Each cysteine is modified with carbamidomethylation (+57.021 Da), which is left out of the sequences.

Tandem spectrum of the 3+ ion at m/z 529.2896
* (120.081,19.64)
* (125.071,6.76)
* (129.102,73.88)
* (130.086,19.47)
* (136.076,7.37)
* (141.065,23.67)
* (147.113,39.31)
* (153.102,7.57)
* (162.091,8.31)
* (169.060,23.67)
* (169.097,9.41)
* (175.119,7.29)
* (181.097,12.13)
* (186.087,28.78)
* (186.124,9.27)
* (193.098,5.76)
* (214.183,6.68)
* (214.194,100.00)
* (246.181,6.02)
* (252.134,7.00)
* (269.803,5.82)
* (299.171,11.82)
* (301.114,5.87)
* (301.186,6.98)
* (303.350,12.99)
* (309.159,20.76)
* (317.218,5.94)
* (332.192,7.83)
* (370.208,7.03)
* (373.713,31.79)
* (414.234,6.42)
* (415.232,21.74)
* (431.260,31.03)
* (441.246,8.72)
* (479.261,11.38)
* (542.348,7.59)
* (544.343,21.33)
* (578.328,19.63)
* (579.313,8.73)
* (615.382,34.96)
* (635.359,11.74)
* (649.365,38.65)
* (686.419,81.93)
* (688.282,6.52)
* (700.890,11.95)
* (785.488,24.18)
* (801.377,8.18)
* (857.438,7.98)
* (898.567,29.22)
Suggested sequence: ANDSDGKLVAAINAVK - very strong
Precursor error: -0.1 ppm; Explained intensity: 52%; Bonds covered: 12 of 15; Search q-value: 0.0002; Observed mass: 1584.847 Da
Labelled peaks:
* (120.081,19.64) "?"
* (125.071,6.76) "?"
* (129.102,73.88) "y1-H2O"
* (130.086,19.47) "y1-NH3"
* (136.076,7.37) "?"
* (141.065,23.67) "?"
* (147.113,39.31) "y1"
* (153.102,7.57) "?"
* (162.091,8.31) "?"
* (169.060,23.67) "b2-NH3"
* (169.097,9.41) "?"
* (175.119,7.29) "?"
* (181.097,12.13) "?"
* (186.087,28.78) "b2"
* (186.124,9.27) "internal GK"
* (193.098,5.76) "?"
* (214.183,6.68) "?"
* (214.194,100.00) "?"
* (246.181,6.02) "y2"
* (252.134,7.00) "?"
* (269.803,5.82) "?"
* (299.171,11.82) "internal AIN"
* (301.114,5.87) "b3"
* (301.186,6.98) "?"
* (303.350,12.99) "?"
* (309.159,20.76) "?"
* (317.218,5.94) "y3"
* (332.192,7.83) "?"
* (370.208,7.03) "internal AAIN"
* (373.713,31.79) "?"
* (414.234,6.42) "y4-NH3"
* (415.232,21.74) "?"
* (431.260,31.03) "y4"
* (441.246,8.72) "?"
* (479.261,11.38) "?"
* (542.348,7.59) "y11²⁺"
* (544.343,21.33) "y5"
* (578.328,19.63) "?"
* (579.313,8.73) "?"
* (615.382,34.96) "y6"
* (635.359,11.74) "?"
* (649.365,38.65) "?"
* (686.419,81.93) "y7"
* (688.282,6.52) "?"
* (700.890,11.95) "y14²⁺"
* (785.488,24.18) "y8"
* (801.377,8.18) "b8"
* (857.438,7.98) "?"
* (898.567,29.22) "y9"

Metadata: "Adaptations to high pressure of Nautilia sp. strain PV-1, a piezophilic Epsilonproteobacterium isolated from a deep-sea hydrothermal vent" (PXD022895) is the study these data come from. Biological source: Nautilia sp. PV-1. Conditions of this sample: strain: PV-1; material: cells; genome: NZ_CP026530. Protease: trypsin. What were the spectra measured on? Q Exactive HF.